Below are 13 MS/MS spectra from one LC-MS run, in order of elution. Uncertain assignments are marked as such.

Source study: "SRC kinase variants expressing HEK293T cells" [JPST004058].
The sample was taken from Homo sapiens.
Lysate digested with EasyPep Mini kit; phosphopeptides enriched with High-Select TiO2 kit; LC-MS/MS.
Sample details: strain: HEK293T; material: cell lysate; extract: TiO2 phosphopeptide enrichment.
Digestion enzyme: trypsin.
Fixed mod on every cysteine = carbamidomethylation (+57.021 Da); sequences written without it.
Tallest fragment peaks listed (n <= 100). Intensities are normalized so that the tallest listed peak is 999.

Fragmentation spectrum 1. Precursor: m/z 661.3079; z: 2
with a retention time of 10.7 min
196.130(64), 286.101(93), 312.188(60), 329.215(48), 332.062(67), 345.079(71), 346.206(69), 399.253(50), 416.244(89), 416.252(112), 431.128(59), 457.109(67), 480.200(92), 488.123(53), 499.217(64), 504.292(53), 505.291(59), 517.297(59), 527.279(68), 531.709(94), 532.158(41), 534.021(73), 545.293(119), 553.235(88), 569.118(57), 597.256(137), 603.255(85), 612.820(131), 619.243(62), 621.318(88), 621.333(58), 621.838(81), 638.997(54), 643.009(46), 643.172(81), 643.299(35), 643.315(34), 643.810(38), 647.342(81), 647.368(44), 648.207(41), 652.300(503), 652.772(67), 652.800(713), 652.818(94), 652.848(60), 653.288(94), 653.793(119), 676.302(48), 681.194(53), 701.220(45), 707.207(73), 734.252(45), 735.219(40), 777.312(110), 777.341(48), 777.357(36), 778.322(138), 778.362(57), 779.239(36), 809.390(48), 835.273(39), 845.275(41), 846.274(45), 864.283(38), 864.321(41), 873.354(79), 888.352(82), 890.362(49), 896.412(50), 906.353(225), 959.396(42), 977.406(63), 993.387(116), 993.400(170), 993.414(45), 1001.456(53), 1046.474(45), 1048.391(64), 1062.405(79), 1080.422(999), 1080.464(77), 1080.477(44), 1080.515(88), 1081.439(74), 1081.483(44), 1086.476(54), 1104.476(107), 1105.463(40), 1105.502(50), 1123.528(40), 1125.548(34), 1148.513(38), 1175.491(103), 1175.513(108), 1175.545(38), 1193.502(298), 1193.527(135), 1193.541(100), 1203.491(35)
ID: KLSSETY[+79.9663]SQAK
Confidence: confident, 99%
Protein match: RNA cytosine C(5)-methyltransferase NSUN2 (NSUN2, Q08J23)
Protein's organism: Homo sapiens
Stretches of unproven order: T6-S8, Q9-A10
Labelled peaks: b3-17 (312.19); b3 (329.22); y3 (346.21); b4 (416.25); a5 (517.30); b5-18 (527.28); y9-18^2+ (531.71); b5 (545.29); y10^2+ (597.26); parent-18^2+ (652.30); parent-18^2+ isotope (652.80); y6 (777.31); y7-18 (888.35); y7 (906.35); y8 (993.39); y9-18 (1062.41); y9 (1080.42); b10 (1175.49); y10 (1193.50)

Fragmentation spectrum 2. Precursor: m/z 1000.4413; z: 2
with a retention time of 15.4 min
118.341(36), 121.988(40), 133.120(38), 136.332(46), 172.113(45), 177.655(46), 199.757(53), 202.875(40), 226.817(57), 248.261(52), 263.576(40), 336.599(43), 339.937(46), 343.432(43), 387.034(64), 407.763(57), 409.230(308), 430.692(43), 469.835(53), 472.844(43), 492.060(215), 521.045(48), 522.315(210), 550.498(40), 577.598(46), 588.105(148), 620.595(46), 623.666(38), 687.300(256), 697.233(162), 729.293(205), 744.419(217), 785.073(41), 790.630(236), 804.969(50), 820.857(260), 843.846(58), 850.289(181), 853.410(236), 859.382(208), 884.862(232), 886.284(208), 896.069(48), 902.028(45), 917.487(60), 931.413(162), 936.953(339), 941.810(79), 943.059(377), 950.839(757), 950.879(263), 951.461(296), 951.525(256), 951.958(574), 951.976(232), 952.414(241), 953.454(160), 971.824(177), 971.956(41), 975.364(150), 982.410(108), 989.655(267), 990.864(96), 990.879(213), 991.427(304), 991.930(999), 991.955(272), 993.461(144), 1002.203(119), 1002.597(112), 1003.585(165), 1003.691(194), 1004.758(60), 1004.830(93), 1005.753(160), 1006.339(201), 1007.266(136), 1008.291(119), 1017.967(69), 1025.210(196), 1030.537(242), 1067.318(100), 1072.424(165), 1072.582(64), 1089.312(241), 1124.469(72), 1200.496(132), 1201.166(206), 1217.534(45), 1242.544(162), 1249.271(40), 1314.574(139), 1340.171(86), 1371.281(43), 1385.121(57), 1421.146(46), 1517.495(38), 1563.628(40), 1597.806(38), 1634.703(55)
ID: EINSDQATQGNISS[+79.9663]DRGK
Confidence: tentative, 40%
Next best: EINSDQATQGNIS[+79.9663]SDRGK (doubtful, 20%)
Labelled peaks, assuming the first: b6 (687.30); y6 (729.29); b8 (859.38); parent-98^2+ (951.46); parent-98^2+ isotope (951.96); parent-18^2+ (991.43); parent-17^2+ (991.93); y10-17 (1124.47); y11 (1242.54)

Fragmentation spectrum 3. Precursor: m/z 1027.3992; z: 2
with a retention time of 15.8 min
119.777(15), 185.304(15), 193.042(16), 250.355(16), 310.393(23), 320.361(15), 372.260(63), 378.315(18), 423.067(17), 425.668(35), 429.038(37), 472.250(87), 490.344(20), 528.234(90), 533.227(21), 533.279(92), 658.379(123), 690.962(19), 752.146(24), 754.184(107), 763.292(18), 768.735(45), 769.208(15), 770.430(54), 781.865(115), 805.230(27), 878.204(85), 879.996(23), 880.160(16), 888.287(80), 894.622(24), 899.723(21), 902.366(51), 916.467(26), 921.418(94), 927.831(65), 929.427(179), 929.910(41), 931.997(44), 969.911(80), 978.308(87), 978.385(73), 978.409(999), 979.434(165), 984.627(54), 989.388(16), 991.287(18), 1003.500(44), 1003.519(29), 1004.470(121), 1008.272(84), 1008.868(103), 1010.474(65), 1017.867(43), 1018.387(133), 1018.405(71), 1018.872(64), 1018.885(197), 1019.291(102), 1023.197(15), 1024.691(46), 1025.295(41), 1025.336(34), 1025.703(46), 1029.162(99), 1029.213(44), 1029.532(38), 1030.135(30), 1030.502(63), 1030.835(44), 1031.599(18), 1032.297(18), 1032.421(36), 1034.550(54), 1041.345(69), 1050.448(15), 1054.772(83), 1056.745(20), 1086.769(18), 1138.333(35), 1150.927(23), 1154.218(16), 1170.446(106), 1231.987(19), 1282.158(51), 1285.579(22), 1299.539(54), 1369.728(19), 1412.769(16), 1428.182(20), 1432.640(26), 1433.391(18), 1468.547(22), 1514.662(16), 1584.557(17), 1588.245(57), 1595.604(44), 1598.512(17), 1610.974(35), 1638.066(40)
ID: S[+79.9663]EEISES[+79.9663]ESEETNAPKK
Confidence: leaning, 75%
Next best: SEEIS[+79.9663]ES[+79.9663]ESEETNAPKK (doubtful, 10%)
Protein match: Atrophin-1 (ATN1, P54259)
Protein's organism: Homo sapiens
Labelled peaks, assuming the first: y3 (372.26); b5-98 (528.23); y6 (658.38); y8 (916.47); parent-98^2+ (978.41); y9 (1003.50); parent-18^2+ (1018.39); parent-17^2+ (1018.89); y11 (1299.54); b14-98 (1584.56)

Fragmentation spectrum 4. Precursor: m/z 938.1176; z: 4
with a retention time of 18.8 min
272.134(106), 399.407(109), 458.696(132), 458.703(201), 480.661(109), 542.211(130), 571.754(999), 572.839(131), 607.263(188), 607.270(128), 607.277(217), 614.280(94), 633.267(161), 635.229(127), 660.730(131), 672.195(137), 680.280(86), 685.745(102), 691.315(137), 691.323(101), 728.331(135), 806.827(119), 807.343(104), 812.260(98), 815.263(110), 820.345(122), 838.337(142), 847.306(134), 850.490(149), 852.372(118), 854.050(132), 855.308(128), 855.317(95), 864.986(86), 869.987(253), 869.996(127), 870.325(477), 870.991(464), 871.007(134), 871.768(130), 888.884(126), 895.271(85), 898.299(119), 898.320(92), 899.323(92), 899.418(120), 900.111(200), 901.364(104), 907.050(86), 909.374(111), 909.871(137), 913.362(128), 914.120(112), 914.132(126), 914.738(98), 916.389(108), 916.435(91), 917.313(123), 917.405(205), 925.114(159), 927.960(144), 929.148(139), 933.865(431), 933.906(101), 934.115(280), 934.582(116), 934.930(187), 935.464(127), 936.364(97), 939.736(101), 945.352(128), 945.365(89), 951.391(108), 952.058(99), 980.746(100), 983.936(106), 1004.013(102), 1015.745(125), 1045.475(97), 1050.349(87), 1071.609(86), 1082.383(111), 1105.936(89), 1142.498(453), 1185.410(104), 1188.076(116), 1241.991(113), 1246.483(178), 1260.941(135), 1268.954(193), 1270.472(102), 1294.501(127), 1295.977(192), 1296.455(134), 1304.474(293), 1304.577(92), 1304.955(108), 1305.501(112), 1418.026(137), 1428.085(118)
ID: QRSDDES[+79.9663]PSTSS[+79.9663]GSSDADQRDPAAPEPEEQEER
Confidence: doubtful, 15%
Next best: QRSDDES[+79.9663]PSTSSGS[+79.9663]SDADQRDPAAPEPEEQEER (doubtful, 15%); QRSDDES[+79.9663]PSTSSGSS[+79.9663]DADQRDPAAPEPEEQEER (doubtful, 15%); QRSDDES[+79.9663]PSTS[+79.9663]SGSSDADQRDPAAPEPEEQEER (doubtful, 10%)
Labelled peaks, assuming the first: y4-18^2+ (272.13); y7^2+ (458.70); y9^2+ (571.75); y10^2+ (607.27); y12^2+ (691.32); b24^3+ (869.99); b24^3+ isotope (870.33); b7 (898.30); y7 (916.39); parent-17^4+ (933.87); parent-17^4+ isotope (934.12); b26^3+ (945.35); y26^3+ (951.39); y17^2+ (983.94); b9 (1082.38); y9 (1142.50); b23^2+ (1268.95); b11 (1270.47); b24-17^2+ (1295.98); b24^2+ (1304.47)

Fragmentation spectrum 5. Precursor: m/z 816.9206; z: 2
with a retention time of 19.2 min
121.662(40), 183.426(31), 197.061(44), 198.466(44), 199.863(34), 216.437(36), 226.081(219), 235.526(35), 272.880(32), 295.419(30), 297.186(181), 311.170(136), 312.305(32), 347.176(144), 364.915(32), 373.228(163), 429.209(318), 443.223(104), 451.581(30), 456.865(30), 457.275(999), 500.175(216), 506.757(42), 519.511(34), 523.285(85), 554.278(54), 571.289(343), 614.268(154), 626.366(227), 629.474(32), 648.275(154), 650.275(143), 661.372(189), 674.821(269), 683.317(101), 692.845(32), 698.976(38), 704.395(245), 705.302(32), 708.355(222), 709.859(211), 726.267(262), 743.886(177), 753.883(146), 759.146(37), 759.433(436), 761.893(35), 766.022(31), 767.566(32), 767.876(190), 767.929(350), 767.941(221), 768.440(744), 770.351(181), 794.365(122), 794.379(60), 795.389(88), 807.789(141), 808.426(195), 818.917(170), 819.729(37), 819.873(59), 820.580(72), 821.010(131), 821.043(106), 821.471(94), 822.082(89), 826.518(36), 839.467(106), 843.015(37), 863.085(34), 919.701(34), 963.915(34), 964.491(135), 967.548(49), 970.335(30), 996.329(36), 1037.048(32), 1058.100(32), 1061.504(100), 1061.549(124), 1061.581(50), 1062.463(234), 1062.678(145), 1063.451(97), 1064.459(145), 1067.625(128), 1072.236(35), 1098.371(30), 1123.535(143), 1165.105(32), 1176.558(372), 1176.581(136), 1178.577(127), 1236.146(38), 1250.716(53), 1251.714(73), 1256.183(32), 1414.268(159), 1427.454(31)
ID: KS[+79.9663]SPSVKPAVDPAAAK
Confidence: leaning, 75%
Next best: KSS[+79.9663]PSVKPAVDPAAAK (doubtful, 15%)
Protein match: Anamorsin (CIAPIN1, Q6FI81)
Protein's organism: Homo sapiens
Labelled peaks, assuming the first: y5 (457.28); b6-18 (648.28); b14^2+ (708.36); parent-98^2+ (767.93); b7 (794.38); y9 (839.47); y10 (967.55); b10 (1061.55); b11 (1176.56); y13 (1250.72); y13 isotope (1251.71)

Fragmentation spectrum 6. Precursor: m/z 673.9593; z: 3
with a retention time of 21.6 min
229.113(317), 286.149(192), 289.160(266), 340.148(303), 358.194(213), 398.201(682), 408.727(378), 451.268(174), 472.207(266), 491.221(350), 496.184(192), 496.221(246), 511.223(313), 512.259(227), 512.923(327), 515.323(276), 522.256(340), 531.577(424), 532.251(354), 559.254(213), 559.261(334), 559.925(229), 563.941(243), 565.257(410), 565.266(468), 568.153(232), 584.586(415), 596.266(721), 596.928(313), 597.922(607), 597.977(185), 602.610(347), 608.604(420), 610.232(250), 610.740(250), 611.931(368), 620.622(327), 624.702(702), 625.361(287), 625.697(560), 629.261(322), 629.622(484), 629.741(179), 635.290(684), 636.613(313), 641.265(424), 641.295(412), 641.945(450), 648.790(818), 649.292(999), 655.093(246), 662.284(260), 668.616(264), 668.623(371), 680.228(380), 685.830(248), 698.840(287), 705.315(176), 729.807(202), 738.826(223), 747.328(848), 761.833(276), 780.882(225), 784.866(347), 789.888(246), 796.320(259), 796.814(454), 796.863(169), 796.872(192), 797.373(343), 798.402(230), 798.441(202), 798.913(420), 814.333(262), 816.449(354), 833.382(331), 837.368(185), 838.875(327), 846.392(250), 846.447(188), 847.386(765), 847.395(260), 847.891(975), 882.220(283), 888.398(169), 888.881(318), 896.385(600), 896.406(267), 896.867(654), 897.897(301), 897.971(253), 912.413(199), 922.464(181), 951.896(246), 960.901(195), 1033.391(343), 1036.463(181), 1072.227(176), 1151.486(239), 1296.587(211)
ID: VETVS[+79.9663]QPSES[+79.9663]PKDTIDK
Confidence: leaning, 70%
Next best: VETVS[+79.9663]QPS[+79.9663]ESPKDTIDK (doubtful, 15%)
Protein match: Protein SCAF11 (SCAF11, Q99590)
Protein's organism: Homo sapiens
Labelled peaks, assuming the first: y3-17 (358.19); y7^2+ (408.73); y15^3+ (597.92); parent-98^3+ (641.30); y11^2+ (648.79); y11^2+ isotope (649.29); y13-98^2+ (747.33); y13^2+ (796.32); y14-98^2+ (796.86); y7-18 (798.44); b14-18^2+ (814.33); y7 (816.45); y15-98^2+ (847.39); y15-98^2+ isotope (847.89); b16-98^2+ (888.40); y15^2+ (896.39); y16-18^2+ (951.90); y16^2+ (960.90); y11 (1296.59)

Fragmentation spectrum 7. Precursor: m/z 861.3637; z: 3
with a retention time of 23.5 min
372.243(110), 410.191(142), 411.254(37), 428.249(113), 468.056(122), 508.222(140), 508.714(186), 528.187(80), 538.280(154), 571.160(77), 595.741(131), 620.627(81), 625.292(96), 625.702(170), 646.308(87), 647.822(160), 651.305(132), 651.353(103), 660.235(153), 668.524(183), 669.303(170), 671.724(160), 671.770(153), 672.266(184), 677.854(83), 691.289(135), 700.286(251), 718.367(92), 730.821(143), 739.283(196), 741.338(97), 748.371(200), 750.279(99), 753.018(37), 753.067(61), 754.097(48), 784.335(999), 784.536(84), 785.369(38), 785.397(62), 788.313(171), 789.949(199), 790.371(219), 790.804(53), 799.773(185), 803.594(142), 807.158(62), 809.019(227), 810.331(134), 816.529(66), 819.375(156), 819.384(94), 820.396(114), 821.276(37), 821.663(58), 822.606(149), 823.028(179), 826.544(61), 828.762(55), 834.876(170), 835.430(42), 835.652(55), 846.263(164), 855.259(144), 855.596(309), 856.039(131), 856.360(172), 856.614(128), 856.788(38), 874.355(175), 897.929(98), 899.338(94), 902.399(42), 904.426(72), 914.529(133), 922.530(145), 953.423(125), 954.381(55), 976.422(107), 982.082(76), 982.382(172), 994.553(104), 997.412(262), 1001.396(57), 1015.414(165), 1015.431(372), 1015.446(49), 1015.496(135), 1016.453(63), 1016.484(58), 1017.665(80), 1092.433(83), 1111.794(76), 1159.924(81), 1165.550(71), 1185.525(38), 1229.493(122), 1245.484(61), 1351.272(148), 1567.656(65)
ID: QENCGAQQVPAGPGTST[+79.9663]PPSS[+79.9663]PVR
Confidence: tentative, 55%
Next best: QENCGAQQVPAGPGTST[+79.9663]PPS[+79.9663]SPVR (doubtful, 15%); QENCGAQQVPAGPGTS[+79.9663]TPPSS[+79.9663]PVR (doubtful, 10%)
Labelled peaks, assuming the first: y7^2+ (410.19); y13-98^2+ (651.31); b6 (660.24); y12^2+ (671.77); y12^2+ isotope (672.27); y13-18^2+ (691.29); y13^2+ (700.29); y15^2+ (784.34); b7 (788.31); y7 (819.38); b8-17 (899.34); y8-98 (902.40); y18-17^2+ (953.42); y8-18 (982.38); b9-18 (997.41); b9 (1015.43); y11 (1245.48); y15 (1567.66)

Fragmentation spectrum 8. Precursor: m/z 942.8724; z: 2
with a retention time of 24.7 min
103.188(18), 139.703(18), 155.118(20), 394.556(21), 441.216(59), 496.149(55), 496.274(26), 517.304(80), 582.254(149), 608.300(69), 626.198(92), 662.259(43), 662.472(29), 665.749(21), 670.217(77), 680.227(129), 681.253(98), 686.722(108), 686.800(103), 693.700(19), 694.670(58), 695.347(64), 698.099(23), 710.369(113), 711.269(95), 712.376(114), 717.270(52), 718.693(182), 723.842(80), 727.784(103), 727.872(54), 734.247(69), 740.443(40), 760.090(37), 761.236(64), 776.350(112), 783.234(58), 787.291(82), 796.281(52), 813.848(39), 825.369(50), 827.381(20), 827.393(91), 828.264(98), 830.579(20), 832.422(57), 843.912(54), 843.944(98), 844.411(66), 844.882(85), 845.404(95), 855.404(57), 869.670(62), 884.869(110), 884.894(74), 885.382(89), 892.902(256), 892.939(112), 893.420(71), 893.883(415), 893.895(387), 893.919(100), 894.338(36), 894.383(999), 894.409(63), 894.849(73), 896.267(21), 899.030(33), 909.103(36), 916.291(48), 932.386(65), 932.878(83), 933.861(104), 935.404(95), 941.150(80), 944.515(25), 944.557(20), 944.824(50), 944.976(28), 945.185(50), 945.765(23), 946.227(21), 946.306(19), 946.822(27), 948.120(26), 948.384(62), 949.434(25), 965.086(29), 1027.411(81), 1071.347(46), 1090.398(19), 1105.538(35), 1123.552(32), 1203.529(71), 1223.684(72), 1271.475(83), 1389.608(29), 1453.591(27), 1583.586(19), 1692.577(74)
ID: GGDVS[+79.9663]PSPYSSSS[+79.9663]WRR
Confidence: doubtful, 10%
Next best: GGDVSPS[+79.9663]PYSSSS[+79.9663]WRR (doubtful, 10%); GGDVS[+79.9663]PSPYSSS[+79.9663]SWRR (doubtful, 5%); GGDVS[+79.9663]PSPY[+79.9663]SSSSWRR (doubtful, 5%)
Labelled peaks, assuming the first: b5 (496.15); y3 (517.30); b7-98 (582.25); b7 (680.23); y11-17^2+ (686.80); parent-98^2+ (893.88); parent-18^2+ (933.86); y11 (1389.61); b15-18 (1692.58)

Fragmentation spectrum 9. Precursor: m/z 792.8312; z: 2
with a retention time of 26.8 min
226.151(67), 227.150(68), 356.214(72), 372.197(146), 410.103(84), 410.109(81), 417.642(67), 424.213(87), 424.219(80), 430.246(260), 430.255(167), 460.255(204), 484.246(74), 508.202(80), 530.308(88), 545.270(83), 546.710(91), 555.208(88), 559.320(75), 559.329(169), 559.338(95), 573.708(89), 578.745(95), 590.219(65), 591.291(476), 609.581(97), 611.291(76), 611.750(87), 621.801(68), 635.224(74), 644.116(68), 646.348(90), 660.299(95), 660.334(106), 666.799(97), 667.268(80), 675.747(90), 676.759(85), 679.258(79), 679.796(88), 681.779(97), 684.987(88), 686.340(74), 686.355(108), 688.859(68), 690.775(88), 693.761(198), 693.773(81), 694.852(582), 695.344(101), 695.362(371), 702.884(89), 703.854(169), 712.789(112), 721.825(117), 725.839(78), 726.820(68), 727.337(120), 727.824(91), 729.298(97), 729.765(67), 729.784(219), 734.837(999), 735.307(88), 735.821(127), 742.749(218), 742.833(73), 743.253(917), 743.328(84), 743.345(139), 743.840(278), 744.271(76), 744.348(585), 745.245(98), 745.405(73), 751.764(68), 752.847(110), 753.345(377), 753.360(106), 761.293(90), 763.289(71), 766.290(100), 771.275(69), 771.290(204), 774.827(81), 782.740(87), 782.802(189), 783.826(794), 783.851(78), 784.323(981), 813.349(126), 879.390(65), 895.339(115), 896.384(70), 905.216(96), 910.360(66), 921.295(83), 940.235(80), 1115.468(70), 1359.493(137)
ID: KPFSVSS[+79.9663]T[+79.9663]PTMSR
Confidence: leaning, 65%
Next best: KPFSVS[+79.9663]ST[+79.9663]PTMSR (doubtful, 30%)
Protein match: TATA element modulatory factor (TMF1, P82094)
Protein's organism: Homo sapiens
Labelled peaks, assuming the first: b2 (226.15); b4 (460.26); b5 (559.32); y5 (591.29); b6 (646.35); y12-98^2+ (679.80); parent-98^2+ (743.84); parent-18^2+ (783.83); parent-17^2+ (784.32); b7 (813.35); b8-98 (896.38); y7-18 (921.30); y11 (1359.49)

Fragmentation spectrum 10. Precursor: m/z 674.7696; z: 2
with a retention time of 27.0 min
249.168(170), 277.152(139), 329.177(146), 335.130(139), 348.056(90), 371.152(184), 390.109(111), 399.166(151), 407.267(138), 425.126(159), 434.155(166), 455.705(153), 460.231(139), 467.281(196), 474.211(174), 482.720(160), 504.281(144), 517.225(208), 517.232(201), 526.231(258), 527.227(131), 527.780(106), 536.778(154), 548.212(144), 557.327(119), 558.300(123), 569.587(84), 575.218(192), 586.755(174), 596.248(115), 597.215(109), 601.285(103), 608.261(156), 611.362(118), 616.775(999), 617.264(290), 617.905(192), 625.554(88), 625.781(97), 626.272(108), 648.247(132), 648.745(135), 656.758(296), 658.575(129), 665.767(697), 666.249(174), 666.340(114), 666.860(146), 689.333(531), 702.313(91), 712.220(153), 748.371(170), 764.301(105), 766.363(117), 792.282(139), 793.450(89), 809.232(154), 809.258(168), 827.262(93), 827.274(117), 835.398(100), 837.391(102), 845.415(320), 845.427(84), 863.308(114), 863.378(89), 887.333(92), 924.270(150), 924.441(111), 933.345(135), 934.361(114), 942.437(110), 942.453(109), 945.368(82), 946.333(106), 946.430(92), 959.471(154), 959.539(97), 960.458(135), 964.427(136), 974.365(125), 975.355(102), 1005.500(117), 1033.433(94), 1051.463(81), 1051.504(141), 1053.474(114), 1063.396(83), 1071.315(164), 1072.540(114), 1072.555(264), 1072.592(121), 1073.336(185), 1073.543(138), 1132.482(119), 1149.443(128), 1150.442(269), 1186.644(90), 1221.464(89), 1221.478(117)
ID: QASES[+79.9663]EDDFIK
Confidence: fairly confident, 95%
Next best: QAS[+79.9663]ESEDDFIK (doubtful, 5%)
Protein match: Ubinuclein-1 (UBN1, Q9NPG3)
Protein's organism: Homo sapiens
Stretches of unproven order: Q1-A2, S3-E4, F9-K11
Labelled peaks, assuming the first: y3 (407.27); y8-98^2+ (482.72); y4-18 (504.28); y9-98^2+ (526.23); y9^2+ (575.22); parent-98^2+ (625.78); parent-18^2+ (665.77); parent-17^2+ (666.25); b6 (712.22); y6 (766.36); b7-18 (809.23); y7-98 (835.40); b8-18 (924.27); y7 (933.35); y8-98 (964.43); y9-98 (1051.46); b9-18 (1071.32); y9 (1149.44)

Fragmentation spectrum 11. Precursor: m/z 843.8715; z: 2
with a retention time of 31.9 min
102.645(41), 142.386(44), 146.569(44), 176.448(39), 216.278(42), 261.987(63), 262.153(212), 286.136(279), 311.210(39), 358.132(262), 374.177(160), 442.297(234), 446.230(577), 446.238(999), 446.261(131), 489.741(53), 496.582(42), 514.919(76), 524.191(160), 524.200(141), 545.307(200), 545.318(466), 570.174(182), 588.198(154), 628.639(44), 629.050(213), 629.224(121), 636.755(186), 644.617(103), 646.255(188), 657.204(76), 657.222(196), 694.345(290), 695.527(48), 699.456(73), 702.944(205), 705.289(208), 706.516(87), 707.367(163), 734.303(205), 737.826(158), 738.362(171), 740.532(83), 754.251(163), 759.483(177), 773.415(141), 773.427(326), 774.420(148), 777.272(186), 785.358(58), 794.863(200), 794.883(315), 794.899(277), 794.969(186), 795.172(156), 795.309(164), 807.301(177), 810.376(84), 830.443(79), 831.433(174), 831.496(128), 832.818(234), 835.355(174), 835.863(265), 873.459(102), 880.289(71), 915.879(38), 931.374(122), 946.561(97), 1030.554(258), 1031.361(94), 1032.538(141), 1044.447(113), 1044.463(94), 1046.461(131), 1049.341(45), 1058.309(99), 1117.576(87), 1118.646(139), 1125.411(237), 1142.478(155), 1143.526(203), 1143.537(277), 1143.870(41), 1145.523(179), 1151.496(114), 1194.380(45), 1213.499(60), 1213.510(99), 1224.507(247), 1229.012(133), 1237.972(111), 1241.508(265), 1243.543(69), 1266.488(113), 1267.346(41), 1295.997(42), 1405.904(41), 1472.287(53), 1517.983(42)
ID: SGGNS[+79.9663]SSSLGDIVPSSR
Confidence: tentative, 55%
Next best: SGGNSS[+79.9663]SSLGDIVPSSR (doubtful, 20%); S[+79.9663]GGNSSSSLGDIVPSSR (doubtful, 15%)
Protein match: Voltage-dependent L-type calcium channel subunit beta-2 (CACNB2, Q08289)
Protein's organism: Homo sapiens
Labelled peaks, assuming the first: y2 (262.15); y4 (446.24); y5 (545.31); b8-98 (646.26); y14-98^2+ (694.35); y7 (773.42); parent-98^2+ (794.88); y8 (830.44); parent-17^2+ (835.36); parent-17^2+ isotope (835.86); b11-98 (931.37); y10 (1030.55); b12-98 (1044.46); y11 (1117.58); b12-17 (1125.41); b13-98 (1143.53); a13 (1213.51); b13 (1241.51)

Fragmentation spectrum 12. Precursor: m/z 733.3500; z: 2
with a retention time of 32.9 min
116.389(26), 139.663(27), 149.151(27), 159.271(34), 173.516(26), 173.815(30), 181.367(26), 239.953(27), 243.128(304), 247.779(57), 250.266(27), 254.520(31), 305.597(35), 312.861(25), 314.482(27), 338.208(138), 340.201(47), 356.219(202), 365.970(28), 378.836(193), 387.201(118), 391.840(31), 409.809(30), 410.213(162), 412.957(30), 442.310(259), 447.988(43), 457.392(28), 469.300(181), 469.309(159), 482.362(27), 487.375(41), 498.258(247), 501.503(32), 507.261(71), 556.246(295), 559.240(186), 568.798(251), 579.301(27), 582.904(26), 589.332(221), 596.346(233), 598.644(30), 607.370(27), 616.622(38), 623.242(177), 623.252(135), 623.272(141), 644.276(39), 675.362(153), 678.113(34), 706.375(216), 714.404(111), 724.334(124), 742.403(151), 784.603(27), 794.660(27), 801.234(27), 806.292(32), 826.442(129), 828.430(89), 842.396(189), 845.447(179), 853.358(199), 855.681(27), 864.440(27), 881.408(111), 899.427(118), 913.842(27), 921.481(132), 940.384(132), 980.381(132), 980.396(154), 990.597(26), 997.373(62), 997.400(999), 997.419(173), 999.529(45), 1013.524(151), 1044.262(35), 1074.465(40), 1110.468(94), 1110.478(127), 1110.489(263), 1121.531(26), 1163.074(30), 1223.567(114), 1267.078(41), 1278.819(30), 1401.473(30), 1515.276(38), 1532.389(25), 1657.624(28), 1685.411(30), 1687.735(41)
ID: ELILGSETPSS[+79.9663]PR
Confidence: leaning, 80%
Next best: ELILGSETPS[+79.9663]SPR (doubtful, 15%)
Protein match: Adrenocortical dysplasia protein homolog (ACD, Q96AP0)
Protein's organism: Homo sapiens
Labelled peaks, assuming the first: b3-18 (338.21); b3 (356.22); b4 (469.30); y5 (623.25); a7 (714.40); parent-18^2+ (724.33); b7 (742.40); y8-98 (842.40); y7 (853.36); y9-98 (899.43); y8 (940.38); y9-17 (980.38); y9 (997.40); y10 (1110.48); y11 (1223.57)

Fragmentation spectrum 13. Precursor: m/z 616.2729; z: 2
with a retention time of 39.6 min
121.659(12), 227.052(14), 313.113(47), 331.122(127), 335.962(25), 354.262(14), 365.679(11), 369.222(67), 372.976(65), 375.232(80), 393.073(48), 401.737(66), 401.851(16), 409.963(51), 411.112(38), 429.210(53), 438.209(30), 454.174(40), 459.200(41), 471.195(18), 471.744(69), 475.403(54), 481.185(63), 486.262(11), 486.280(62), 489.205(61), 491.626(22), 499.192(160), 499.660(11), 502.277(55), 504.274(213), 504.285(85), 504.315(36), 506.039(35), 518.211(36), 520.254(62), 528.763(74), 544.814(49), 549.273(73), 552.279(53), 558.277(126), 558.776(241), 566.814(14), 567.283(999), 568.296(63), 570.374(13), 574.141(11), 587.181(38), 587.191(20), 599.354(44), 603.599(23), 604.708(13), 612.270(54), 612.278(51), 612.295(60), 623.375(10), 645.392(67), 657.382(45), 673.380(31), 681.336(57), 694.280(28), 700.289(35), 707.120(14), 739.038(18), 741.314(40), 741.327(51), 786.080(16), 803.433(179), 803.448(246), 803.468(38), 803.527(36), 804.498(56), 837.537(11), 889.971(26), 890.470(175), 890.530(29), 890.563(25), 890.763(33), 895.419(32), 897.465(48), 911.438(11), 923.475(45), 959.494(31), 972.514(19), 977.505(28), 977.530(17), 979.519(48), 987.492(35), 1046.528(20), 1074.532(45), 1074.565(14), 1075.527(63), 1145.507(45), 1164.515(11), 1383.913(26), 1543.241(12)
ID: S[+79.9663]SSSWIESLR
Confidence: tentative, 60%
Next best: SS[+79.9663]SSWIESLR (doubtful, 35%)
Protein match: Phospholipid-transporting ATPase ID (ATP8B2, P98198)
Protein's organism: Homo sapiens
Labelled peaks, assuming the first: b4-98 (331.12); y3 (375.23); int WIE (429.21); y4-18 (486.26); y4 (504.27); parent-98^2+ (567.28); y5-18 (599.35); y6 (803.45); y7 (890.47); y8-18 (959.49); y8 (977.51); y9-18 (1046.53)